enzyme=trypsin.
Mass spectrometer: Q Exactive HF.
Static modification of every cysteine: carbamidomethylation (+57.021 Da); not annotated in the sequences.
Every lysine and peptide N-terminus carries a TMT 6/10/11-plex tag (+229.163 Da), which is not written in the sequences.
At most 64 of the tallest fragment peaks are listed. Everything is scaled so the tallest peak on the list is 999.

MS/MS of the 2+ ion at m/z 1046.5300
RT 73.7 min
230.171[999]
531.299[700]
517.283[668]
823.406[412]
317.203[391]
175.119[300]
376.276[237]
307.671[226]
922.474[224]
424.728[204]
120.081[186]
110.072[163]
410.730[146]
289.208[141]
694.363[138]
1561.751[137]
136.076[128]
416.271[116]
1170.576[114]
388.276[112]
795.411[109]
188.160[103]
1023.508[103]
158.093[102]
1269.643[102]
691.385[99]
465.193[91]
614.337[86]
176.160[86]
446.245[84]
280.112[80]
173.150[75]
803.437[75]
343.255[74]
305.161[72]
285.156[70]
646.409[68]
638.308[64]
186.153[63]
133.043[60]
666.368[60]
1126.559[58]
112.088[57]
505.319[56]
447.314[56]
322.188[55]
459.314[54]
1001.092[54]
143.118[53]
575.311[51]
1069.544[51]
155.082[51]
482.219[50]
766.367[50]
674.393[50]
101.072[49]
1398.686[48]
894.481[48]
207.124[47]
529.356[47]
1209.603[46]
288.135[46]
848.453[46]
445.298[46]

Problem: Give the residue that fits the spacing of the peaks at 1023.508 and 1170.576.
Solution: Here the gap is 147.068, a match for phenylalanine (F) with its residue mass of 147.068.

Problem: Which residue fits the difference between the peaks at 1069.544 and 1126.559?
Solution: That is a gap of 57.015, so it matches glycine (G) (residue mass 57.021).

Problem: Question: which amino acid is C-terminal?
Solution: Arginine, i.e. R.

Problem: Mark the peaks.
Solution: 230.171 [intact tag]; 531.299 [b3]; 823.406 [b5]; 317.203 [b1]; 175.119 [y1]; 922.474 [b6]; 120.081 [immonium F]; 289.208 [a1]; 694.363 [b4]; 1561.751 [y13]; 136.076 [immonium Y]; 416.271 [b2]; 1170.576 [y10]; 388.276 [a2]; 795.411 [a5]; 1023.508 [y9]; 158.093 [y1-NH3]; 1269.643 [y11]; 465.193 [y3-NH3]; 305.161 [y2-NH3]; 285.156 [int VQG]; 638.308 [y5]; 133.043 [immonium C(cam)]; 666.368 [a4]; 1126.559 [b8]; 112.088 [immonium R-NH3]; 322.188 [y2]; 1069.544 [b7]; 482.219 [y3]; 766.367 [y6]; 101.072 [immonium Q]; 1398.686 [y12]; 894.481 [a6]; 1209.603 [b9-H2O]

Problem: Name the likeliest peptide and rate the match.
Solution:
  SVDYEVFGTVQGVCFR [0.99]

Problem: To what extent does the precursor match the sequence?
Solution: Referenced to the computed m/z of 1046.5222, the error is +7.5 ppm.

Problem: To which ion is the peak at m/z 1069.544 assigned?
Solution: You are looking at b7 at m/z 1069.544, which corresponds to the first 7 residues (SVDYEVF), charge 1+.

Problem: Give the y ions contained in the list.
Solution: y1, y2, y3, y5, y6, y9, y10, y11, y12 and y13.